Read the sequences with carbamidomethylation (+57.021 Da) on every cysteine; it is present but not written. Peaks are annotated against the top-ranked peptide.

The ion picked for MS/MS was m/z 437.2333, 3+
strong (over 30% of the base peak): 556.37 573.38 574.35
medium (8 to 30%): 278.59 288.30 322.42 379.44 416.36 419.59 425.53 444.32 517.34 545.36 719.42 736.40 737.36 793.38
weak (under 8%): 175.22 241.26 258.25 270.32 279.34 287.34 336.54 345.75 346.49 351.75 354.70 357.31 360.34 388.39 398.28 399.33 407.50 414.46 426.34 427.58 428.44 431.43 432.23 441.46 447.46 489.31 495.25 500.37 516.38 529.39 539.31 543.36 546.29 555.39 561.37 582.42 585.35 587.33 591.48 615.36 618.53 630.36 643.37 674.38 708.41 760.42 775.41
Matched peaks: 175.22 [y1] | 288.30 [y2] | 416.36 [y3] | 517.34 [y4] | 737.36 [y6] | 258.25 [b2] | 357.31 [b3] | 444.32 [b4] | 573.38 [b5] | 736.40 [b6] | 793.38 [b7] | 775.41 [b7-H2O] | 545.36 [a5] | 719.42 [y6-H2O or b6-NH3]
Putative peptide: TRVSEYGTQLR
Estimated confidence: 0.99
PTMs: none | Formula: C55H92N18O19 | Explained intensity: 45% | Cleavages seen: 9 of 10 | Neutral mass: 1308.678 Da

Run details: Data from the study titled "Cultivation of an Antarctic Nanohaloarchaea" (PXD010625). Sample details: run type: fraction series; organism: Candidatus Nanohaloarchaeum antarcticus with Halorubrum lacusprofundi (enrichment co-culture); material: cells (whole cell protein extract); extract: SDS-PAGE gel slice, in-gel trypsin digest; fraction: gel slice below 52 kDa. The proteins underwent trypsin digestion. For these measurements the instrument was Orbitrap Fusion Lumos. Fragment tolerance: 0.5 m/z.